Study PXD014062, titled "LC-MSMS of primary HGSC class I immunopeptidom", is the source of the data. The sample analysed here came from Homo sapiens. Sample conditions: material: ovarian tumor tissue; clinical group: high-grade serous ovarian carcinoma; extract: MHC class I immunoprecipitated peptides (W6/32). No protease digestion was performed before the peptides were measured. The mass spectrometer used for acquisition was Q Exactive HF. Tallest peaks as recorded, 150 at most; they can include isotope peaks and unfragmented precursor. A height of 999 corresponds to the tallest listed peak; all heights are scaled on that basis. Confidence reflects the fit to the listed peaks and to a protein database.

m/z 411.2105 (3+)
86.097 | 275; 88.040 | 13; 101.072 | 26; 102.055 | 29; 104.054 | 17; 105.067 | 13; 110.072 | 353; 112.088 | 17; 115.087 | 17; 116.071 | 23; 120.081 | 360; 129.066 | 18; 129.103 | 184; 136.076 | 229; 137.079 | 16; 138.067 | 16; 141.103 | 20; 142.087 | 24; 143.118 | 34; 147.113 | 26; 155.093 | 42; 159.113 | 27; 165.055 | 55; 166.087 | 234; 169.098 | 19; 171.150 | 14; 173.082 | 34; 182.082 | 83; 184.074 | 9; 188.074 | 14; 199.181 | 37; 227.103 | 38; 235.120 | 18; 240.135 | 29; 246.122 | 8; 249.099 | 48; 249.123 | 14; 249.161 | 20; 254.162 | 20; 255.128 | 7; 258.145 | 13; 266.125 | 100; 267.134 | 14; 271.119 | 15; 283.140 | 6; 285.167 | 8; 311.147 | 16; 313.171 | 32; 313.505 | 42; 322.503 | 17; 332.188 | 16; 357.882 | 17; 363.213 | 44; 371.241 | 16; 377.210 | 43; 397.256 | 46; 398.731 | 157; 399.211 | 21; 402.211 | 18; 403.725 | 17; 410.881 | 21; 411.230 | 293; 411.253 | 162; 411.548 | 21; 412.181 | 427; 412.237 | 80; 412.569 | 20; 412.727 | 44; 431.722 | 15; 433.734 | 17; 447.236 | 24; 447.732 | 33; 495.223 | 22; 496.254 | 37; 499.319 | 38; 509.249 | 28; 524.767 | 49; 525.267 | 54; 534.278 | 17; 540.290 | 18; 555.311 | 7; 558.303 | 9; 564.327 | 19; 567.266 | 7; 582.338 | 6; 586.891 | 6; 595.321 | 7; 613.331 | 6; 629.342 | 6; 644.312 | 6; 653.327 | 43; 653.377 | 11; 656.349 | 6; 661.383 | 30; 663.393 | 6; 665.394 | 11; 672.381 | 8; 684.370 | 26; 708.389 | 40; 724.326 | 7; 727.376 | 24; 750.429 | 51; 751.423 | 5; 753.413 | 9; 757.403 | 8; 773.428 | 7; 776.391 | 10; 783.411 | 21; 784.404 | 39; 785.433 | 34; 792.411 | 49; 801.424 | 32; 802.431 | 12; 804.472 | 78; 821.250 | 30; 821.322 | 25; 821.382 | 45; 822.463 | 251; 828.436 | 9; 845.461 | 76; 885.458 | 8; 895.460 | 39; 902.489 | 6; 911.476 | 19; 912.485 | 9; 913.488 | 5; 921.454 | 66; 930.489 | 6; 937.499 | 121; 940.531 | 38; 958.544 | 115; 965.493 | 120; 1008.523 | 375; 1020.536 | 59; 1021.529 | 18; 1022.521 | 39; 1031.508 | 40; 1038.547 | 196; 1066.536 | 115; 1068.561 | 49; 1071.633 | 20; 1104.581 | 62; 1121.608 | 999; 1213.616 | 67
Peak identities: {"166.087": "y1 +F", "267.134": "y2 +T", "266.125": "b2 +HQ", "509.249": "b4 +KD", "255.128": "b4(2+)", "447.732": "b7(2+) +TRQ", "965.493": "b8 +A", "1066.536": "b9 +T", "249.123": "y2-H2O", "821.382": "y7-NH3", "249.099": "b2-NH3", "246.122": "b4-H2O(2+)", "524.767": "b9-H2O(2+)", "525.267": "b9-NH3(2+)", "937.499": "a8", "1038.547": "a9", "88.040": "immonium D", "101.072": "immonium Q", "110.072": "immonium H", "112.088": "immonium R-NH3", "120.081": "immonium F"}
Candidate: HQKDTRQATF [0.98]
Elemental formula: C52H82N18O17; Calculated mass: 1230.6105 Da; Bond coverage: 5 of 9; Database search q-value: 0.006; From protein: UAP56-interacting factor (FYTTD1, Q96QD9); Location: 182-191; Neutral mass: 1230.610 Da